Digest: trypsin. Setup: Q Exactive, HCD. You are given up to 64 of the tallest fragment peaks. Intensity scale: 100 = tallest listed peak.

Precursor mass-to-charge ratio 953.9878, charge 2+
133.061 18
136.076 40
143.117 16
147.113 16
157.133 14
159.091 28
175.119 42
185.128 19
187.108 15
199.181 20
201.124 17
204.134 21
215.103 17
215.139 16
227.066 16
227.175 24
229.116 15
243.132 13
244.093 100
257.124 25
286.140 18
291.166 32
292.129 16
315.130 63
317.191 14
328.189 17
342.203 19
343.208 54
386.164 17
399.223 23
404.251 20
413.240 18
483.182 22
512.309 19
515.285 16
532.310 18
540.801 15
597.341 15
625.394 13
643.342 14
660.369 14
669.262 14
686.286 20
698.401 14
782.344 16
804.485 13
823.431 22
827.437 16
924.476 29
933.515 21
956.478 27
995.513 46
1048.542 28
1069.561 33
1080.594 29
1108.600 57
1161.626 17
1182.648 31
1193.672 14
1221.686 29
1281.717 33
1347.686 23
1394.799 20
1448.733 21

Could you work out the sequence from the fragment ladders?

From precursor m/z 953.9878 and charge 2+, the neutral mass comes to 1905.961 Da.

y series (read from the C-terminus; start 19.018, water plus a proton):
y1 147.113: +128.095 = K
y2 204.134: +57.021 = G
y3 291.166: +87.032 = S
y4 404.251: +113.085 = L/I
y5 532.310: +128.059 = Q
y6 660.369: +128.059 = Q
y7 823.431: +163.062 = Y
y8 924.476: +101.045 = T
y9 995.513: +71.037 = A
y10 1108.600: +113.087 = L/I
y11 1221.686: +113.086 = L/I
MH+ - last y ion: 685.28 = an unresolved gap

Series: b; read from: N-terminus; start: a proton (1.007):
b2 244.093: +243.086 = a gap that fits D + Q, or E + N, or G + W (order open)
b3 315.130: +71.037 = A
b4 386.164: +71.034 = A
b6 686.286: +300.122 = a gap that fits H + Y, or N + W (order open)

These singly charged ions give only part of the sequence: <gap 243.086>AA<gap 300.122>LLATYQQLSGK. Each L may be isoleucine.

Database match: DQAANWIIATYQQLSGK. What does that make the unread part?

The gap of 243.086 is DQ, calculated 243.086.
The gap of 300.122 is NW, calculated 300.122.
Calculated mass 1905.958 Da; observed 1905.961 Da.

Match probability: 0.99
Explained peaks:
- Imm-Y, 136.08
- y1, 147.11
- IA-CO internal, 157.13
- Imm-W, 159.09
- IA internal, 185.13
- y2-NH3, 187.11
- II-CO internal, 199.18
- LS internal, 201.12
- y2, 204.13
- b2-NH3, 227.07
- II internal, 227.18
- b2, 244.09
- QQ internal, 257.12
- y3, 291.17
- YQ internal, 292.13
- b3, 315.13
- b4, 386.16
- y4, 404.25
- b5-NH3, 483.18
- y5-NH3, 515.29
- y5, 532.31
- y6-NH3, 643.34
- y6, 660.37
- b6-NH3, 669.26
- b6, 686.29
- b7-NH3, 782.34
- y7, 823.43
- y8, 924.48
- y9, 995.51
- y10, 1108.60
- y11, 1221.69